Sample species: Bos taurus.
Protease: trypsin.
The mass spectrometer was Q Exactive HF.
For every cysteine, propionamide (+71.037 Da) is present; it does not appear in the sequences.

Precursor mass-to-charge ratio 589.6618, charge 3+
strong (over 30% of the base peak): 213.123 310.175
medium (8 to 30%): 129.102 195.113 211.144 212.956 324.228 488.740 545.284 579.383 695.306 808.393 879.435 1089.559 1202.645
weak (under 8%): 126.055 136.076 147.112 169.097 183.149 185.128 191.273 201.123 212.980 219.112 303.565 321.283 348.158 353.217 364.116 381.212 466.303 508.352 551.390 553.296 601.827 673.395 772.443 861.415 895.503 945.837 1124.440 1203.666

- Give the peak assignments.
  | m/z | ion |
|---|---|
| 213.123 | y2 +PP |
| 310.175 | y3 +P |
| 381.212 | y4 +A |
| 219.112 | b2 +FA |
| 695.306 | b6 |
| 808.393 | b7 +L |
| 1089.559 | b10 +APL |
| 1202.645 | b11 +L |
| 195.113 | y2-H2O |
| 861.415 | b8-H2O |
| 169.097 | internal-AP |
| 183.149 | internal-PL-CO |
| 185.128 | internal-AL |
| 211.144 | internal-PL |
| 324.228 | internal-PLL |
| 353.217 | internal-LAAP |
| 364.116 | internal-TM(ox)D |
| 508.352 | internal-PLLLA |
| 579.383 | internal-PLLLAA |

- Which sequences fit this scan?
  FALTM(ox)DLAPLLLAAPPP [firm, 99%]

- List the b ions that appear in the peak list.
  b2, b6, b7, b10 and b11.